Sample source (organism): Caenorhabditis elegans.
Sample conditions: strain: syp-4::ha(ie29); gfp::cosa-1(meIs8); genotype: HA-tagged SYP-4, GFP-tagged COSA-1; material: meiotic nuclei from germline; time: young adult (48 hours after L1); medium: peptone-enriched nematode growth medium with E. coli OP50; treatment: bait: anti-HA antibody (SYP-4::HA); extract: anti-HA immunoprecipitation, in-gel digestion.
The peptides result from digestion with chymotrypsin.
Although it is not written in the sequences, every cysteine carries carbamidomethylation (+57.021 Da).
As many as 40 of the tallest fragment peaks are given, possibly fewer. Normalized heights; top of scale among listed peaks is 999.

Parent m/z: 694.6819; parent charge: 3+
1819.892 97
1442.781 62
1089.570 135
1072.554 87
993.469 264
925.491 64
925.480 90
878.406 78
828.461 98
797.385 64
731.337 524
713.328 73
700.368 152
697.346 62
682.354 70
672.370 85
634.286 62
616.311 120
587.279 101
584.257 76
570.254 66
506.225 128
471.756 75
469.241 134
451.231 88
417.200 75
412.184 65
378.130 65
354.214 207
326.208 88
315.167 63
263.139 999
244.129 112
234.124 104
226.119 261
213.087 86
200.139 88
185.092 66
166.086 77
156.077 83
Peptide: KDANGTIKNFPGAKN(deam)FDPF
Match probability: 90%
Molecular formula: C95H140N24O29; Monoisotopic mass: 2081.0218 Da; Error: +1.0 ppm; Share of listed intensity explained: 74%; Backbone bonds with an ion: 10 of 18; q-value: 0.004; Source protein: Glutamate dehydrogenase (gdh-1, Q23621); Location: 330-348; Species: Caenorhabditis elegans; Observed mass: 2081.024 Da; Order not shown by the fragments: K1-D2, N4-T6, P11-K14, N15-D17
Peak labels:
1819.892 97 <b17>
1442.781 62 <b14>
1089.570 135 <b10>
1072.554 87 <b10-NH3>
993.469 264 <y9>
925.491 64 <?>
925.480 90 <b9-NH3>
878.406 78 <y8-H2O>
828.461 98 <b8>
797.385 64 <?>
731.337 524 <?>
713.328 73 <?>
700.368 152 <b7>
697.346 62 <?>
682.354 70 <b7-H2O>
672.370 85 <a7>
634.286 62 <?>
616.311 120 <PGAKN(deam)F internal>
587.279 101 <b6>
584.257 76 <?>
570.254 66 <b6-NH3>
506.225 128 <KN(deam)FD internal>
471.756 75 <b9 2+>
469.241 134 <PGAKN(deam) internal>
451.231 88 <?>
417.200 75 <?>
412.184 65 <b4-NH3>
378.130 65 <N(deam)FD internal>
354.214 207 <PGAK internal>
326.208 88 <?>
315.167 63 <b3>
263.139 999 <y2>
244.129 112 <b2>
234.124 104 <?>
226.119 261 <b2-H2O>
213.087 86 <DP internal>
200.139 88 <AK internal>
185.092 66 <DP-CO internal>
166.086 77 <y1>
156.077 83 <?>